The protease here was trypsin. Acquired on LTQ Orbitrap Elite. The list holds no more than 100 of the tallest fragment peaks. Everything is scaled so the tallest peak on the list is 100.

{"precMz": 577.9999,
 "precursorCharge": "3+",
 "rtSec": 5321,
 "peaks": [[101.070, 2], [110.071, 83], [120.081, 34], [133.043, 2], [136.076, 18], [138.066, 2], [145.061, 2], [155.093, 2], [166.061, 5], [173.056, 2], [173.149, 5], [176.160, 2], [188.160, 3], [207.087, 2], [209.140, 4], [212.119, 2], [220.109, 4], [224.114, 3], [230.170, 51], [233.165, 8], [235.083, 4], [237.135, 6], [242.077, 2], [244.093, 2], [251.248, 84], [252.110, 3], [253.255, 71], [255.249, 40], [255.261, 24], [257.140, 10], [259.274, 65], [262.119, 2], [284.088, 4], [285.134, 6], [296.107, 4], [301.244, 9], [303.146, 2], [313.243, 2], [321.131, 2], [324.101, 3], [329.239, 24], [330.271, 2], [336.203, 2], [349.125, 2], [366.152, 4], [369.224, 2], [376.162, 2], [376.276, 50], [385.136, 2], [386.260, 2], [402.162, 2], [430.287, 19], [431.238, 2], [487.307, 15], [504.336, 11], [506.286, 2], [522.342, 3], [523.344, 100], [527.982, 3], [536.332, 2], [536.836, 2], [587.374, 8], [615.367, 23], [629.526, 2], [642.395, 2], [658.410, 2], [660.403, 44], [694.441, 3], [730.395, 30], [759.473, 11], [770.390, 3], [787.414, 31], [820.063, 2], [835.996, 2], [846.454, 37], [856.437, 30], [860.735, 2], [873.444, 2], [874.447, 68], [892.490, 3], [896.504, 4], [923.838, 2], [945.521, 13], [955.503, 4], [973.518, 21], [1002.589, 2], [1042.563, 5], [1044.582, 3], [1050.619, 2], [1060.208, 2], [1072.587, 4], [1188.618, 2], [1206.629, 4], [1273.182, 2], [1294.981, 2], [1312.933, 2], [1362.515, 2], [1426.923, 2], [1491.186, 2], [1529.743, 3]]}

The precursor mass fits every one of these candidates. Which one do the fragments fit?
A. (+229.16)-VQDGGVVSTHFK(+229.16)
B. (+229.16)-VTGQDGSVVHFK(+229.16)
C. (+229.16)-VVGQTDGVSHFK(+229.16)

B = (+229.16)-VTGQDGSVVHFK(+229.16).

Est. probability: 0.99
Labelled peaks:
523.344	y2
110.071	imm(H)
874.447	b7
230.170	tag ion
376.276	y1
660.403	y3
846.454	a7
120.081	imm(F)
787.414	b6
730.395	b5
856.437	b7-18
329.239	b1
615.367	b4
973.518	b8
430.287	b2
487.307	b3
945.521	a8
759.473	y4
257.140	internal HF-28
301.244	a1
587.374	a4
285.134	internal HF
237.135	internal VH
955.503	b8-18
209.140	internal VH-28
1072.587	b9
770.390	b6-17
101.070	imm(Q)
402.162	internal TGQD
336.203	internal VVH
1002.589	y7
244.093	internal QD
145.061	internal GS
173.056	internal DG
642.395	y3-18